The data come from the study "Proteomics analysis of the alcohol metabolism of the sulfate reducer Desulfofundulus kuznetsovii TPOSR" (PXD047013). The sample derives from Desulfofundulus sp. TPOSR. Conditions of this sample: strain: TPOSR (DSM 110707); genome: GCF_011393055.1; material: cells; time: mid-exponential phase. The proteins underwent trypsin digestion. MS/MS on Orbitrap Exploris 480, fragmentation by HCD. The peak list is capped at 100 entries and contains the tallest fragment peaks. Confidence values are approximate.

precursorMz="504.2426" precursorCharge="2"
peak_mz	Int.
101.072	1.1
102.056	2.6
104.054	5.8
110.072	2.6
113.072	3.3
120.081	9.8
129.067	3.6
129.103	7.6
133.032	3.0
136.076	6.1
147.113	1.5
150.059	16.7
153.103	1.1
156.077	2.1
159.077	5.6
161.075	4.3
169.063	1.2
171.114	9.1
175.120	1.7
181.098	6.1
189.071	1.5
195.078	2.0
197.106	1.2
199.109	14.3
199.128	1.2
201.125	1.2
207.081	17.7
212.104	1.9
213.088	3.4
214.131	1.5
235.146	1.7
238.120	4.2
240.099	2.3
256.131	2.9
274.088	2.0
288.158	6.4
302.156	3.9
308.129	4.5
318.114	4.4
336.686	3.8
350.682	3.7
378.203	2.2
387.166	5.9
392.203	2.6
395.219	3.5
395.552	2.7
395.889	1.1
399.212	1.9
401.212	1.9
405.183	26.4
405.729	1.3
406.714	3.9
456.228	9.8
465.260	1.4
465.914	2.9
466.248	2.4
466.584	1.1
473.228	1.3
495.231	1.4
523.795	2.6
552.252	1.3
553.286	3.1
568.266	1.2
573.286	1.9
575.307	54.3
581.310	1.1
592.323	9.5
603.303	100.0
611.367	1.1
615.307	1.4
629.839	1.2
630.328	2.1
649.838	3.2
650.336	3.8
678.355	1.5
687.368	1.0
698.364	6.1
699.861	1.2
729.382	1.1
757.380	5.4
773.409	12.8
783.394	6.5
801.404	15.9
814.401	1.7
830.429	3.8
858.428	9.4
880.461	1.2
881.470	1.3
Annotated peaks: int GA-CO (101.072), immonium M (104.054), immonium F (120.081), int GA (129.067), y1 (150.059), int TG (159.077), int PT-CO (171.114), int PT-H2O (181.098), y2-H2O (189.071), b2-NH3 (197.106), int PT (199.109), y2 (207.081), b2 (214.131), int PTG-H2O (238.120), int PTG (256.131), b7^2 (302.156), y3 (308.129), b8^2 (350.682), b9-H2O^2 (392.203), b5 (399.212), y4 (405.183), y5 (552.252), a7 (575.307), b7 (603.303), a9 (773.409), b9-H2O (783.394), b9 (801.404), a10 (830.429), b10 (858.428)
Interpretation: GRGGAGFPTGM (confident, 99%)
Molecular formula: C42H66N14O13S
Monoisotopic mass: 1006.4654 Da
Mass error: +5.2 ppm
Matched intensity: 68%
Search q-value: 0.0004
Order not fixed by the main ion series: G1-R2, G3-A5